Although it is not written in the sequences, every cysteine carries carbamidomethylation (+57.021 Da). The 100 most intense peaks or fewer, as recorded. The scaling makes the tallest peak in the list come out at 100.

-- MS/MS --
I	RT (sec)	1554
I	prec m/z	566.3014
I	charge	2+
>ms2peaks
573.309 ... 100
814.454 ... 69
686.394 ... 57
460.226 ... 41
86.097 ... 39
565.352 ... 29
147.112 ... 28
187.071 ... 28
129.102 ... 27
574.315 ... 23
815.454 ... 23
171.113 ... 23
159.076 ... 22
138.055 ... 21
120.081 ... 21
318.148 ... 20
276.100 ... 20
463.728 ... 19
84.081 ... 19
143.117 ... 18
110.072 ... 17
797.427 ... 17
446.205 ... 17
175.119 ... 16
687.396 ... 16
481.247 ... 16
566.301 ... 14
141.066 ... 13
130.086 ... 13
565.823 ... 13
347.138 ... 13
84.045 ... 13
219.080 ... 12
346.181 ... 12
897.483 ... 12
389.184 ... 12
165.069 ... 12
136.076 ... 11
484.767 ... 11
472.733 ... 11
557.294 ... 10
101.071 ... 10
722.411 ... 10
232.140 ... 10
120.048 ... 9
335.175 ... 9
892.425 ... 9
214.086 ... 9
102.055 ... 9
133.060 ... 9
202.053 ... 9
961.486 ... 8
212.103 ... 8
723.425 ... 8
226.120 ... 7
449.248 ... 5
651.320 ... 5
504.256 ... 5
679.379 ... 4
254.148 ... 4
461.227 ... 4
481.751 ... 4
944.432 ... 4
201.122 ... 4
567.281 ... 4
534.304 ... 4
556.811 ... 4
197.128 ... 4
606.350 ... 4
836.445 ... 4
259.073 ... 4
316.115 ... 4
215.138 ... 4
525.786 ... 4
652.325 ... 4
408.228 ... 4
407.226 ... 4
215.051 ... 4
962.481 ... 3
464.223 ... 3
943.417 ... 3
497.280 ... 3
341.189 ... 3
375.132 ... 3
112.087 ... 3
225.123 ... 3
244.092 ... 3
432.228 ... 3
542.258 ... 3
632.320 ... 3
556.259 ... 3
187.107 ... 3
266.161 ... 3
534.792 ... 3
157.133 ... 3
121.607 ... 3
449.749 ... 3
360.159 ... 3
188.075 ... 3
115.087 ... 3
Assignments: 175.119: y1, 232.140: y2, 346.181: y3, 460.226: y4, 573.309: y5, 686.394: y6, 814.454: y7, 961.486: y8, 481.247: y8^2+, 171.113: b2, 318.148: b3, 446.205: b4, 797.427: y7-17, 897.483: y8-64, 449.248: y8-64^2+, 472.733: y8-17^2+, 254.148: b3-64, 542.258: b5-17, 143.117: a2, 534.304: prec-64^2+, 557.294: prec-18^2+, 566.301: prec^2+, 219.080: internal AM(+15.99), 276.100: internal M(+15.99)Q, 347.138: internal AM(+15.99)Q, 389.184: internal M(+15.99)QI, 84.045: imm. Q-17, 86.097: imm. L/I, 101.071: imm. Q, 112.087: imm. R-17, 449.749: y8-64^2+ M+1, 461.227: y4 M+1, 481.751: y8^2+ M+1, 574.315: y5 M+1, 687.396: y6 M+1, 815.454: y7 M+1
Likeliest peptide: VAM(+15.99)QILNNGR (confidence 0.99)
Formula: C46H82N16O15S | Theoretical neutral mass: 1130.5866 Da | Precursor mass error: +1.4 ppm | Share of listed intensity explained: 56% | Cleavages seen: 8 of 9 | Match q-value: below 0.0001 | Protein match: Very long-chain specific acyl-CoA dehydrogenase, mitochondrial (A0A7M7G2G8) | Organism: Nasonia vitripennis | Measured neutral mass: 1130.588 Da | Order not fixed by the main ion series: V1-A2

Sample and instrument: The sample was taken from Nasonia vitripennis. Enzymatic digestion was performed using trypsin. Instrument used: Q Exactive HF.